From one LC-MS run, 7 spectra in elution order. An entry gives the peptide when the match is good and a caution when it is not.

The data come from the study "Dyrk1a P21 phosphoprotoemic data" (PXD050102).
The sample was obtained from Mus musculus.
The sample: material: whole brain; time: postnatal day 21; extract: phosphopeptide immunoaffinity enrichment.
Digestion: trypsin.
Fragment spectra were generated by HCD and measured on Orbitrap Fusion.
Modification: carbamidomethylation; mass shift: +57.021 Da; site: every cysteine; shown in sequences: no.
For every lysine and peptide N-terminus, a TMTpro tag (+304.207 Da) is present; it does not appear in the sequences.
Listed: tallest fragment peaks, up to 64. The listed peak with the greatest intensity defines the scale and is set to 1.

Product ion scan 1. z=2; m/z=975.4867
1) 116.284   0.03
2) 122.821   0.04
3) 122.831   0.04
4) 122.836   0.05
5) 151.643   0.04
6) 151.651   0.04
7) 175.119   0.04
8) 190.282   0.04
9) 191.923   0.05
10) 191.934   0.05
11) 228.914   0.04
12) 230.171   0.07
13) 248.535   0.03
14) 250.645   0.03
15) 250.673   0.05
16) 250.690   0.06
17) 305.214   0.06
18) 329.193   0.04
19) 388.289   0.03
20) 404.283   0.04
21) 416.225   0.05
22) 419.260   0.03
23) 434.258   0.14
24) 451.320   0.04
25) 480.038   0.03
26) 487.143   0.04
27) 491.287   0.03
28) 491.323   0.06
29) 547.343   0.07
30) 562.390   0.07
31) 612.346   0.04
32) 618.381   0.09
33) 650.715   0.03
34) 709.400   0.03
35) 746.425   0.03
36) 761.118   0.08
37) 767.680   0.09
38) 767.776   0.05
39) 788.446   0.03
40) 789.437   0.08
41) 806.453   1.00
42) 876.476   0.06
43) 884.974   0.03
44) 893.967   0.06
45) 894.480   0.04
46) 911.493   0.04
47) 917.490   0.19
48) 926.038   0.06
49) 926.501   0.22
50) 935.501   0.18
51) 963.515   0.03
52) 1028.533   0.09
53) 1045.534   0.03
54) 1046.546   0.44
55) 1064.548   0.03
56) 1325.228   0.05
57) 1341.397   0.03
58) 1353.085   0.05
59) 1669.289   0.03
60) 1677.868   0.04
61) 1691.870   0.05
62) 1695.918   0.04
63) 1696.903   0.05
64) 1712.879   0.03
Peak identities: y1 +R (175.119) | y3 +PG (329.193) | y4 +S (416.225) | y6 +PV (612.346) | y7 +P (709.400) | y8 +P (806.453) | b1 +E (434.258) | b2 +L (547.343) | b3 +A (618.381) | b5 +GN (789.437) | b6 +S (876.476) | b7 +S (963.515) | y8-H2O (788.446) | b8-H3PO4 (1046.546) | b15-H3PO4 (1677.868) | prec-H3PO4^2+ (926.501) | whole tag (305.214)
ID: ELAGNSST[+79.9663]PPPVSPGR
Conf.: 0.95

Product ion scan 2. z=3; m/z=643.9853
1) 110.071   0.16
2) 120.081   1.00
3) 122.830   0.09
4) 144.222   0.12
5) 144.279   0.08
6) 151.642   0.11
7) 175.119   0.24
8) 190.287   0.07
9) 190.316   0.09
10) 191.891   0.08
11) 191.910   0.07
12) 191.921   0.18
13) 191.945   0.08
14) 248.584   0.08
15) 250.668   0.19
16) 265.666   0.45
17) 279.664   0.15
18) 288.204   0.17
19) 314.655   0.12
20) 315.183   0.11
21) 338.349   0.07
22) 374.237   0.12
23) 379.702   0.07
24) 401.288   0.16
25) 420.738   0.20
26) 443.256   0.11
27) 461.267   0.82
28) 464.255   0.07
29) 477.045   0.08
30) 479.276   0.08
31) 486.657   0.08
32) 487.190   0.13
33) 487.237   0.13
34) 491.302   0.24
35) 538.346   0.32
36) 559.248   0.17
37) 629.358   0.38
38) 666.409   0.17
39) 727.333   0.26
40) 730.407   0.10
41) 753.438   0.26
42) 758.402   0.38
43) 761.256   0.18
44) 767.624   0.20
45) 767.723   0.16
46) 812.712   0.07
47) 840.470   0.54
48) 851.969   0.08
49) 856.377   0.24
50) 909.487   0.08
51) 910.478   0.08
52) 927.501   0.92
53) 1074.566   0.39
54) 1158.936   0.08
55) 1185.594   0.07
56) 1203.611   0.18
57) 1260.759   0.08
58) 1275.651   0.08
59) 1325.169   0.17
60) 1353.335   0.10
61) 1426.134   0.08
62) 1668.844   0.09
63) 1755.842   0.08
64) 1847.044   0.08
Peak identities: y1 +R (175.119) | y2 +L (288.204) | y3 +L (401.288) | y4 +H (538.346) | y5 +Q (666.409) | y6 +S (753.438) | y7 +S (840.470) | y7^2+ (420.738) | y8 +S (927.501) | y8^2+ (464.255) | y9 +F (1074.566) | y10 +E (1203.611) | b2 +S[+79.9663]S (559.248) | b4 +PA (727.333) | b5 +E (856.377) | b13 (1755.842) | y8-H2O (909.487) | y8-NH3 (910.478) | y10-H2O (1185.594) | b2-H3PO4 (461.267) | b4-H3PO4 (629.358) | b5-H3PO4 (758.402) | imm(H) (110.071) | imm(F) (120.081)
ID: S[+79.9663]SPAEFSSSQHLLR
Conf.: 0.60
Also possible: SS[+79.9663]PAEFSSSQHLLR, probability 0.40

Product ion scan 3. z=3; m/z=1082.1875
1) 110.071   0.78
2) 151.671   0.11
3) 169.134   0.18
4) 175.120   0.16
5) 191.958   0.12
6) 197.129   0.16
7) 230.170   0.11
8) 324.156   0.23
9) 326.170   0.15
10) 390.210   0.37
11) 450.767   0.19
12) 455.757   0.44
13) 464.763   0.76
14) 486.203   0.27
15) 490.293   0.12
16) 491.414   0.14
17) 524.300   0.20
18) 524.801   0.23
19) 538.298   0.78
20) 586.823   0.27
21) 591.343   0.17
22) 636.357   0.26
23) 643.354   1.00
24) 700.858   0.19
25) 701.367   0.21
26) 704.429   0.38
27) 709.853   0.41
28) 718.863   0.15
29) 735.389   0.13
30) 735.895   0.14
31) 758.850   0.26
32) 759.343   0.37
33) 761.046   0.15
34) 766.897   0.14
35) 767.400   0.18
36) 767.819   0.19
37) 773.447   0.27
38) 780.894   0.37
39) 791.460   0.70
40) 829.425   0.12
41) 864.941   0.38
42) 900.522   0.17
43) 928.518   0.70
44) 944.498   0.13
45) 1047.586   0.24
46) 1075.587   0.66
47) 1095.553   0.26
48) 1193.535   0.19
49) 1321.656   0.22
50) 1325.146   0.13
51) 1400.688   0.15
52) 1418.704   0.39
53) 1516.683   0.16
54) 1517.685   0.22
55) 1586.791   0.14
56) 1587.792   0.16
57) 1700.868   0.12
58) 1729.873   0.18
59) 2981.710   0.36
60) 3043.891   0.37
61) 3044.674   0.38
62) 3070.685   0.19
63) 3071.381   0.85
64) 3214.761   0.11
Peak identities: y1 +R (175.120) | y3 +SQ (390.210) | y6 +PGV (643.354) | y11 (1193.535) | y14 +PPE (1516.683) | y14^2+ (758.850) | b2 +AN (490.293) | b3 +T (591.343) | b4 +L (704.429) | b5 +S (791.460) | b6 +H (928.518) | b6^2+ (464.763) | b7 +F (1075.587) | b7^2+ (538.298) | b8^2+ +P (586.823) | b9^2+ +V (636.357) | b11^2+ +EC (780.894) | b12^2+ +P (829.425) | b13^2+ +A (864.941) | y11-H3PO4 (1095.553) | y13-H3PO4 (1321.656) | y14-H3PO4 (1418.704) | y14-H3PO4^2+ (709.853) | y16-H3PO4 (1586.791) | b5-H2O (773.447) | b6-H2O^2+ (455.757) | a6 (900.522) | a7 (1047.586) | internal PV-CO (169.134) | internal PV (197.129) | internal PPE (324.156) | internal PVE (326.170) | internal PVEC (486.203) | imm(H) (110.071) | y14 isotope (1517.685) | y16-H3PO4 isotope (1587.792)
ID: ANTLSHFPVECPAPPEPAQSS[+79.9663]PGVSQR
Conf.: 0.80
Also possible: ANTLSHFPVECPAPPEPAQS[+79.9663]SPGVSQR, probability 0.20

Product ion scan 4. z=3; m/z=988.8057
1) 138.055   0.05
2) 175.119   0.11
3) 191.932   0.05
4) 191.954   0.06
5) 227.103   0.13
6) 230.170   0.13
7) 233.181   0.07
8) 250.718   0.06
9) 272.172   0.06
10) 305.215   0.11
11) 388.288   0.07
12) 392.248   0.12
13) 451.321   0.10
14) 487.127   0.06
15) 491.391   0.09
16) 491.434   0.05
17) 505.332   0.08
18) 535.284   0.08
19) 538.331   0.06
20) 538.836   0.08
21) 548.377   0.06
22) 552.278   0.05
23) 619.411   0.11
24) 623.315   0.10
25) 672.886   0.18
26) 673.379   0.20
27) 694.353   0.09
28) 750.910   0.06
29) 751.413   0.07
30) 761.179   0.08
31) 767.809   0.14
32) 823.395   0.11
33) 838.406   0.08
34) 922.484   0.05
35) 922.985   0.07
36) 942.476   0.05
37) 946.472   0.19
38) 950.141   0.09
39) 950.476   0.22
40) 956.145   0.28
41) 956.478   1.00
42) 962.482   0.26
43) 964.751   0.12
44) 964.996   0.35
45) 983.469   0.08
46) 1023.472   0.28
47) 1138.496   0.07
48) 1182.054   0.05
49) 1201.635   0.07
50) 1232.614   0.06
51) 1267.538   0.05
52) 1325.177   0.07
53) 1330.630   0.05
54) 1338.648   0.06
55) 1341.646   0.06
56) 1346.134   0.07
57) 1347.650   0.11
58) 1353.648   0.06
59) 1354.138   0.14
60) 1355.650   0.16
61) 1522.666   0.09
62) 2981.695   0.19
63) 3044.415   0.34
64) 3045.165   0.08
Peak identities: y1 +R (175.119) | y5 (535.284) | y10 (1023.472) | y11 +D (1138.496) | y12 +E (1267.538) | b1 +S (392.248) | b2 +L (505.332) | b7^2+ (538.331) | b10^2+ +PGD (672.886) | y15-H3PO4 (1522.666) | b12-H3PO4^2+ (750.910) | b15-H3PO4^2+ (922.484) | prec-H3PO4^3+ (956.145) | whole tag (305.215) | b12-H3PO4^2+ isotope (751.413) | b15-H3PO4^2+ isotope (922.985)
ID: SLPAVFRPGDSS[+79.9663]VEDGQSSEATTSR
Conf.: 0.55
Also possible: SLPAVFRPGDS[+79.9663]SVEDGQSSEATTSR, probability 0.35

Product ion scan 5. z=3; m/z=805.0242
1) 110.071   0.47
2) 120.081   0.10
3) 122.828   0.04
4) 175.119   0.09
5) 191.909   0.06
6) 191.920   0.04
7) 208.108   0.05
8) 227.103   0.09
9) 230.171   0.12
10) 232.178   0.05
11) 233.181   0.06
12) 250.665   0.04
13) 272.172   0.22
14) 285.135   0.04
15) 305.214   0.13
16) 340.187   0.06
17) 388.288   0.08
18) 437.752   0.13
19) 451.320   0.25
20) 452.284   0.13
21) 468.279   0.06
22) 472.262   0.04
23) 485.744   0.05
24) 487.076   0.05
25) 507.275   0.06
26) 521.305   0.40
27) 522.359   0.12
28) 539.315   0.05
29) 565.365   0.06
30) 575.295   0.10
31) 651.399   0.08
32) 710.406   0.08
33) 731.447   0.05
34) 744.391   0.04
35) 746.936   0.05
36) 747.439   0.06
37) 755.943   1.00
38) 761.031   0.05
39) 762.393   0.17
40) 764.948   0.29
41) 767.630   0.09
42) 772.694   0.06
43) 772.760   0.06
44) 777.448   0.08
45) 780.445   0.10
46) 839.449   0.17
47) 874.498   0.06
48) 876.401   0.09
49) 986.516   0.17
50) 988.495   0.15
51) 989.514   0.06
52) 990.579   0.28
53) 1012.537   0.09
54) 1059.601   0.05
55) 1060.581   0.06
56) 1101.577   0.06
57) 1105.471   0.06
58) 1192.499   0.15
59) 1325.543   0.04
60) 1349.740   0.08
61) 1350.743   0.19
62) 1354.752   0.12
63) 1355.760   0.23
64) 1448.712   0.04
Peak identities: y1 +R (175.119) | y2 +P (272.172) | b1 +Y (468.279) | b3 +IE (710.406) | b4 +E (839.449) | b5 +F (986.516) | y5-H3PO4 (575.295) | y7-H3PO4 (876.401) | y9-H3PO4 (1105.471) | y10-H3PO4 (1192.499) | imm(H) (110.071) | imm(F) (120.081) | whole tag (305.214)
ID: YIEEFHSNDWDYAS[+79.9663]PR
Conf.: 0.99

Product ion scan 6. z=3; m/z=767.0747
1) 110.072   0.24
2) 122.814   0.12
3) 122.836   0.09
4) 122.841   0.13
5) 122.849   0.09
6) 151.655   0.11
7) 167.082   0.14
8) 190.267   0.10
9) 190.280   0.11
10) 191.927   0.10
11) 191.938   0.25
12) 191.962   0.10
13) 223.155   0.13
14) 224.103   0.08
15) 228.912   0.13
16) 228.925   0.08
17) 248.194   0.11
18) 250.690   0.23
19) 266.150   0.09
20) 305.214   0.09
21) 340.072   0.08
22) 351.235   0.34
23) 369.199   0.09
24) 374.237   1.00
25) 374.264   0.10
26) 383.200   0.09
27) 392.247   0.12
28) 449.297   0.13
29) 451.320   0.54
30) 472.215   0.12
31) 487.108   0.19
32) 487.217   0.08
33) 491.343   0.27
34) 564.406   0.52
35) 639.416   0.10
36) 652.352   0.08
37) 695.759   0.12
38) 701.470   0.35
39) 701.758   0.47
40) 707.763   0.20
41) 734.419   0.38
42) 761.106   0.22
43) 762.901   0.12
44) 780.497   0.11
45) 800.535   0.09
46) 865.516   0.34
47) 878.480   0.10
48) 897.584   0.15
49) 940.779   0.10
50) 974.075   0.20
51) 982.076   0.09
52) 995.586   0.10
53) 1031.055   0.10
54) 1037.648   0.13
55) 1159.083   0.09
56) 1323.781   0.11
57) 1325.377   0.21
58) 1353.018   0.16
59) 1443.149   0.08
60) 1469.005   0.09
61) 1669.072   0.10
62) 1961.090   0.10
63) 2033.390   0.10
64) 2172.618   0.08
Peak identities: y1 +K (451.320) | y2 +L (564.406) | y3 +H (701.470) | y3^2+ (351.235) | y4 +V (800.535) | y5 +P (897.584) | y5^2+ (449.297) | b1 +S[+79.9663] (472.215) | b5 (878.480) | y7-H3PO4 (1037.648) | y11-H3PO4 (1323.781) | y15-H3PO4^2+ (865.516) | b5-H3PO4 (780.497) | b8-H3PO4 (995.586) | prec-H3PO4^3+ (734.419) | imm(H) (110.072) | whole tag (305.214)
ID: S[+79.9663]PPVLGSAAAS[+79.9663]PVHLK
Conf.: 0.98

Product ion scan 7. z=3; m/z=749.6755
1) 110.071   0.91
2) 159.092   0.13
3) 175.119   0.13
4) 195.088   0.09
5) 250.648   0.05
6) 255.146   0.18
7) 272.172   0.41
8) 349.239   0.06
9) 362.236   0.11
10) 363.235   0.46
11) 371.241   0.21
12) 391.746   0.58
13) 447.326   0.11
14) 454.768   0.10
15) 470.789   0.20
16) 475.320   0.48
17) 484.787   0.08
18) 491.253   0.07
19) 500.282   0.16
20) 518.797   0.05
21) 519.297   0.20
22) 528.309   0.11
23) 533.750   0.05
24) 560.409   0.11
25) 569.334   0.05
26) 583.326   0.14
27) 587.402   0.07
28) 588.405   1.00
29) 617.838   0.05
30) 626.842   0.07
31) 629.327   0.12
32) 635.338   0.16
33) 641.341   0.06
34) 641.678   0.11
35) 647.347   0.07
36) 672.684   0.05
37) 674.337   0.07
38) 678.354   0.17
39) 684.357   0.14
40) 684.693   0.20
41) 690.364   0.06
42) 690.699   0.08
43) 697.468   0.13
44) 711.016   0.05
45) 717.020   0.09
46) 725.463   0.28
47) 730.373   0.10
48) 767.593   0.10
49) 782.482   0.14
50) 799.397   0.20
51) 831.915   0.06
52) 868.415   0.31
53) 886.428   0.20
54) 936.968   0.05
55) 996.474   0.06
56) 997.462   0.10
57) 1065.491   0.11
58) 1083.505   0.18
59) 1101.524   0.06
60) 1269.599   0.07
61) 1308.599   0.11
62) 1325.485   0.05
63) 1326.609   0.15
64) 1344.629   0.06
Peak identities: y1 +R (175.119) | y2 +P (272.172) | y3 +V (371.241) | y4 +E (500.282) | y4^2+ (250.648) | y5 +E (629.327) | y6 +T (730.373) | b1 +G (362.236) | b2 +L (475.320) | b3 +L (588.405) | b4 +H (725.463) | b4^2+ (363.235) | b5 +G (782.482) | b5^2+ (391.746) | b6^2+ +W (484.787) | y2-NH3 (255.146) | y7-H3PO4 (799.397) | y8-H3PO4 (886.428) | b7-H3PO4^2+ (519.297) | b8-H3PO4^2+ (583.326) | b9-H3PO4^2+ (626.842) | a2 (447.326) | a3 (560.409) | a4 (697.468) | prec-H3PO4^3+ (717.020) | internal HG (195.088) | imm(H) (110.071) | imm(W) (159.092)
ID: GLLHGWS[+79.9663]QSS[+79.9663]TEEVPR
Conf.: 0.95